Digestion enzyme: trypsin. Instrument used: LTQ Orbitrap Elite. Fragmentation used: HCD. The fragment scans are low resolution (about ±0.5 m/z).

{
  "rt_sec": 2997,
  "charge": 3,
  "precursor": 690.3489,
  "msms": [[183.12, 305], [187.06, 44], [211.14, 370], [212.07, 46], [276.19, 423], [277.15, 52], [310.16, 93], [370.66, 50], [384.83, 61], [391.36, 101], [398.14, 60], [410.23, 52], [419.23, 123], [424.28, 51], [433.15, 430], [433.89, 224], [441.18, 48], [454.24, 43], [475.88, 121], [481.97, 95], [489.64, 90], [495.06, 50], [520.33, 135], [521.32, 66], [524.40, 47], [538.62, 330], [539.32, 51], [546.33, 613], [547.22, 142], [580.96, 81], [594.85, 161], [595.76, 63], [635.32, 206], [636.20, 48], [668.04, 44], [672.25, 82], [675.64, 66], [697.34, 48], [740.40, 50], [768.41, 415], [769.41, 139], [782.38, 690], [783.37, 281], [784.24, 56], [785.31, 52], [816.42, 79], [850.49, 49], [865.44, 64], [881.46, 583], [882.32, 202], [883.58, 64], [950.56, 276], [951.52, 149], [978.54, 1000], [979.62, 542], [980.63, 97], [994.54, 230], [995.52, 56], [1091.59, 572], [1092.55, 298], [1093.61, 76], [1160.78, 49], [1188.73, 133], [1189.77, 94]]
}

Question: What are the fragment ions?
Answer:
y2 276.19
b6²⁺ 384.83
y3 391.36
b3 or b7²⁺ 433.15
y7²⁺ 441.18
y4 520.33
b9²⁺ 538.62
y9²⁺ 546.33
b10²⁺ 594.85
y5 635.32
y5 13C 636.20
b5 697.34
a6 740.40
b6 or y13²⁺ 768.41
y6 782.38
y6 13C 783.37
b7 865.44
y7 881.46
y7 13C 882.32
a8 950.56
b8 978.54
b8 13C 979.62
y8 994.54
y8 13C 995.52
y9 1091.59
y9 13C 1092.55
b10 1188.73
b10 13C 1189.77

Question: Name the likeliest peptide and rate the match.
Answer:
1) FERTYAPLPLVFDEDTR, secure, 99%

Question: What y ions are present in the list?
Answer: y2, y3, y4, y5, y6, y7, y8 and y9.

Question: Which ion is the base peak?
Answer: The annotation at m/z 978.54 is b8, which stands for the first 8 residues (FERTYAPL), charge 1+.

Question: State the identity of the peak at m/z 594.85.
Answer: m/z 594.85 is due to b10²⁺, that is, the first 10 residues (FERTYAPLPL), charge 2+.

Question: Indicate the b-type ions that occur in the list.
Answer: b5, b6, b7, b8, b9 and b10.